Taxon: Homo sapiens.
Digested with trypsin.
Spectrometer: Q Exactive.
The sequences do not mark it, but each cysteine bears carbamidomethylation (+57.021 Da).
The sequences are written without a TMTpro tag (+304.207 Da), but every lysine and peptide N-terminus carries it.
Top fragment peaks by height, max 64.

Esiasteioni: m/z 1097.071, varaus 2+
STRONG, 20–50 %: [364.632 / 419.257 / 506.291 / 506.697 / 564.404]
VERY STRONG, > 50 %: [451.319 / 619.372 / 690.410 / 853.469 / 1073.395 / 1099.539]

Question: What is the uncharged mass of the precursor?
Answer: 2192.127 Da = 2 × (m/z − 1.00728).

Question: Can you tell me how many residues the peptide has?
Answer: Number of residues: 14.

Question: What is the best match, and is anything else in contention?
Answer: {"NSIAYMDEETGNLK": "almost certain"}

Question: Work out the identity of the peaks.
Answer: b1 at 419.257 | y1 at 451.319 | b2 at 506.291 | y2 at 564.404 | b3 at 619.372 | b4 at 690.410 | b5 at 853.469 | b7 at 1099.539

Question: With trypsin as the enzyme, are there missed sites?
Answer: Zero.